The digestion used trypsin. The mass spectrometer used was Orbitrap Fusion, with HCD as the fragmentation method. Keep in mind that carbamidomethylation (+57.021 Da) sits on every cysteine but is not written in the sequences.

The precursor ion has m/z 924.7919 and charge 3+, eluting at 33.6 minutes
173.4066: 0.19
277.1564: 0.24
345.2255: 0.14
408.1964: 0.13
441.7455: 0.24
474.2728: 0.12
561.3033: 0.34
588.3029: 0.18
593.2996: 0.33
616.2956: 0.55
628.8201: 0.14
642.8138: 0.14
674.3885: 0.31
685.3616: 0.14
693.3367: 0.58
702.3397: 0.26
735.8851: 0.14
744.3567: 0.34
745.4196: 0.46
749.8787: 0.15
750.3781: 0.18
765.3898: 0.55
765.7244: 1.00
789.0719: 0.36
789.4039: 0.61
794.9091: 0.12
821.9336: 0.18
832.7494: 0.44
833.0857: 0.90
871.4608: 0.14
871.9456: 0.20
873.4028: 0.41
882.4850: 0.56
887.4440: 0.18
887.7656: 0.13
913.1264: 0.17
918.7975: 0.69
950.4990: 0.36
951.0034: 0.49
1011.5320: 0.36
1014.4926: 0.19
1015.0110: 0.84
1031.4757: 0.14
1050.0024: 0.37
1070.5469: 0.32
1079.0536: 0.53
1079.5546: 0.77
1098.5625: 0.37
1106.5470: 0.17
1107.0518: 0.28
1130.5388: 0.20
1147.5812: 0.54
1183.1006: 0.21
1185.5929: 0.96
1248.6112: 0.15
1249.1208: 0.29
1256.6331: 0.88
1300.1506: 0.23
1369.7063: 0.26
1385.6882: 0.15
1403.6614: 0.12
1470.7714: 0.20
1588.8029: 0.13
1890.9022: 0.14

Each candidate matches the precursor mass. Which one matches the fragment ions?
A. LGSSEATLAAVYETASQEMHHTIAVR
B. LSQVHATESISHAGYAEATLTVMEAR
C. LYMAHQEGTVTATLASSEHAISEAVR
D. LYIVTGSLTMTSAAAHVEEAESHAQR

Candidate C: LYMAHQEGTVTATLASSEHAISEAVR. The b and y ions that match come to 1 for A, 0 for B, 38 for C and 2 for D.

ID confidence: 99%
Labelled peaks:
* 1185.5929 = y(11)+
* 833.0857 = y(24)+++ isotope
* 1256.6331 = y(12)+
* 1015.0110 = y(20)++
* 1079.5546 = y(21)++ isotope
* 918.7975 = prec-H2O+++
* 789.4039 = y(23)+++ isotope
* 693.3367 = b(13)-H2O++
* 882.4850 = y(8)+
* 616.2956 = b(5)+
* 1147.5812 = y(22)++
* 1079.0536 = y(21)++
* 951.0034 = y(19)++ isotope
* 745.4196 = y(7)+
* 832.7494 = y(24)+++
* 873.4028 = b(7)+
* 1050.0024 = b(20)++
* 1098.5625 = y(10)+
* 789.0719 = y(23)+++
* 950.4990 = y(19)++
* 1011.5320 = y(9)+
* 744.3567 = b(6)+
* 561.3033 = y(5)+
* 593.2996 = y(11)++
* 1070.5469 = y(21)-NH3++
* 674.3885 = y(6)+
* 1249.1208 = y(24)++ isotope
* 1107.0518 = b(21)++ isotope
* 1369.7063 = y(13)+
* 702.3397 = b(13)++
* 441.7455 = y(8)++
* 277.1564 = b(2)+
* 1183.1006 = y(23)++
* 1470.7714 = y(14)+
* 1130.5388 = b(10)+
* 1014.4926 = b(19)++
* 821.9336 = y(16)++
* 750.3781 = b(14)-NH3++
* 588.3029 = a(5)+
* 1106.5470 = b(21)++
* 1248.6112 = y(24)++
* 749.8787 = b(14)-H2O++
* 735.8851 = y(14)++
* 628.8201 = y(12)++
* 685.3616 = y(13)++
* 642.8138 = b(12)-H2O++
* 1031.4757 = b(9)+
* 871.4608 = y(17)++
* 345.2255 = y(3)+
* 1890.9022 = b(18)+
* 408.1964 = b(3)+
* 474.2728 = y(4)+
* 1403.6614 = b(13)+